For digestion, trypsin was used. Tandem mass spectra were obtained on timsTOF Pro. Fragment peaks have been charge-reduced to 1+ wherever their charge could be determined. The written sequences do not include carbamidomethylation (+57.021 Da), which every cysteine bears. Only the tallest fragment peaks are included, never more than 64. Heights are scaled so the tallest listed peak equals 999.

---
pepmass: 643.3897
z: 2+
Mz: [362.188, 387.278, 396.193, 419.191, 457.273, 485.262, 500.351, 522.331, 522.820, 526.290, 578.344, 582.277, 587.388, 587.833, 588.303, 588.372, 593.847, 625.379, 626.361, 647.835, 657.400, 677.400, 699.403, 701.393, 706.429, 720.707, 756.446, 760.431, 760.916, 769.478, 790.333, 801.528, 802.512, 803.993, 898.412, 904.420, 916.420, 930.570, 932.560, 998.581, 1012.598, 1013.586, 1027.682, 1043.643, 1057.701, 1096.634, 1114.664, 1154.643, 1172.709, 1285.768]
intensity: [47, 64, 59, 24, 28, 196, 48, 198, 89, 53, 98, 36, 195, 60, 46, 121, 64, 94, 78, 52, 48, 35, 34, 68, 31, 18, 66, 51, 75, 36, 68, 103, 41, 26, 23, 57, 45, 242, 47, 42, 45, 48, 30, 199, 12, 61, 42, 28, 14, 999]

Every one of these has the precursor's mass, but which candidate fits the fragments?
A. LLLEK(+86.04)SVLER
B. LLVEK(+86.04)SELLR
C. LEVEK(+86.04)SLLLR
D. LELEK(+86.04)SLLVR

Option D, LELEK(+86.04)SLLVR.

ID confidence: 90%
Assigned peaks: y3 = 387.278 | y7-NH3^2+ = 457.273 | b4 = 485.262 | y4 = 500.351 | y8^2+ = 522.331 | y9-NH3^2+ = 578.344 | y5 = 587.388 | b5 = 699.403 | y6 = 801.528 | y7 = 930.570 | b8 = 1012.598 | y8 = 1043.643 | y9 = 1172.709